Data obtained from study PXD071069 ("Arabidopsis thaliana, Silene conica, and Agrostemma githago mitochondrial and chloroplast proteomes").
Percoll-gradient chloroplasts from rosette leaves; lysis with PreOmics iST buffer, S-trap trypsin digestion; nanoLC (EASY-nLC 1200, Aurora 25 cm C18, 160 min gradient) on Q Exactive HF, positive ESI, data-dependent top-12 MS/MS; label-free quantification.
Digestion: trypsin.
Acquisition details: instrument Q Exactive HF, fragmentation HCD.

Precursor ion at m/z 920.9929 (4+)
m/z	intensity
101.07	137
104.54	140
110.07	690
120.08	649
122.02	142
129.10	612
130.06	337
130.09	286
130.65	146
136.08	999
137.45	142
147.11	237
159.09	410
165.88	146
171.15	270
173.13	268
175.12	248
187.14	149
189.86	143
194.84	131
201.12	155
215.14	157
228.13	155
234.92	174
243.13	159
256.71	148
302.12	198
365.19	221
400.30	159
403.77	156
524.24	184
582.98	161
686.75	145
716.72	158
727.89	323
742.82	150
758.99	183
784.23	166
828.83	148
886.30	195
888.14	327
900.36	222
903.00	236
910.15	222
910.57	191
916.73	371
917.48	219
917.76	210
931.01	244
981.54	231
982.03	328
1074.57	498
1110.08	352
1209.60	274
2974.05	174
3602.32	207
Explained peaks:
- 175.12: y1 +R
- 727.89: y13(2+)
- 931.01: y17(2+)
- 981.54: y18(2+) +T
- 1074.57: y19(2+) +W
- 716.72: y19(3+)
- 1110.08: y20(2+) +A
- 888.14: y25(3+)
- 228.13: b2 +LN
- 365.19: b3 +H
- 916.73: precursor-17(4+)
- 173.13: internal LS-28
- 201.12: internal LS
- 110.07: immonium H
- 120.08: immonium F
- 136.08: immonium Y
- 159.09: immonium W
Proposed sequence: LNHHLSGLFGVSSLAWTGHLVHVAIPASRGEYVR
Probability: 90%
Molecular formula: C168H258N50O44 | Monoisotopic mass: 3679.9488 Da | Share of listed intensity explained: 45% | Backbone bonds with an ion: 9 of 33 | From protein: Photosystem I P700 chlorophyll a apoprotein A2 (psaB, P56767) | Location: 175-208 | Measured neutral mass: 3679.942 Da